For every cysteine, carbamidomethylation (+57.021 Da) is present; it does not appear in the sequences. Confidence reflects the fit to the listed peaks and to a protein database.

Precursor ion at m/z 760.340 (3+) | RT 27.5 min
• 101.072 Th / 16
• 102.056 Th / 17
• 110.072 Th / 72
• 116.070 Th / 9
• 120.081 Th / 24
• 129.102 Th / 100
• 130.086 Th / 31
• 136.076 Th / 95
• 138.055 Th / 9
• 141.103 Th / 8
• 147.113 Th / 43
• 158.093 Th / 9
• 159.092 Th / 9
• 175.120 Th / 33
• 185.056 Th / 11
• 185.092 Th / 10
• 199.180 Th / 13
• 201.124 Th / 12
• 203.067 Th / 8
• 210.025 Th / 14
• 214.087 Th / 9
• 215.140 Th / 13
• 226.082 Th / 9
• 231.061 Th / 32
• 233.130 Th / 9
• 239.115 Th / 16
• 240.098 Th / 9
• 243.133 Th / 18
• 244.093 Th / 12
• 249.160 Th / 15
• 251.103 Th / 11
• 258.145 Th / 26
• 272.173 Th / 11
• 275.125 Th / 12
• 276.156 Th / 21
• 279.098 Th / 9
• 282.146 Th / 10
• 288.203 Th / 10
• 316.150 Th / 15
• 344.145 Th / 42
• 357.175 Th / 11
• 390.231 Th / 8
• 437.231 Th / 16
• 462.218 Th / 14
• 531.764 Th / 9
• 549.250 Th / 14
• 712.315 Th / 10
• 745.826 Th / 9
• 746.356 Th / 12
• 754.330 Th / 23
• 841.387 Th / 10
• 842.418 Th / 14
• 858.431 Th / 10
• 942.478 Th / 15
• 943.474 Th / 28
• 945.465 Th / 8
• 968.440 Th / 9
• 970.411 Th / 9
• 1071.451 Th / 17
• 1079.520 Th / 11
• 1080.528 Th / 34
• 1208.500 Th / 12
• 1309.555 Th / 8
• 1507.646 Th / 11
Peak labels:
147.113	y1 +K
276.156	y2 +E
462.218	y4 +GE
549.250	y5 +S
275.125	y5 2+
712.315	y6 +Y
970.411	y8 +EE
1071.451	y9 +T
1208.500	y10 +H
1309.555	y11 +T
1507.646	y13 +PT
754.330	y13 2+
231.061	b2 +DD
344.145	b3 +I
129.102	y1-H2O
130.086	y1-NH3
258.145	y2-H2O
745.826	y13-NH3 2+
203.067	a2
316.150	a3
215.140	internal IE-CO
226.082	internal EN-H2O
239.115	internal TH
243.133	internal IE
244.093	internal EN
251.103	internal YS
357.175	internal IEN
102.056	Imm-E
110.072	Imm-H
136.076	Imm-Y
Possible sequences:
1. DDIIENAPTTHTEEYSGEEK picked at isotope +1, probability 90%
Modified residues: none; Bonds covered: 12 of 19; Source protein: Protein arginine N-methyltransferase 5 (PRMT5, O14744); Species: Homo sapiens; Precursor neutral mass: 2277.998 Da (M+1 peak)

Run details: Sample source (organism): Homo sapiens. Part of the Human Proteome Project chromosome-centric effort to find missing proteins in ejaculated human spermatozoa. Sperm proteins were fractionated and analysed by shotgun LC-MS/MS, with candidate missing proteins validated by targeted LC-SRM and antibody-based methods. Conditions of this sample: material: ejaculated spermatozoa. The protease used was trypsin. MS2 fragmentation method: HCD.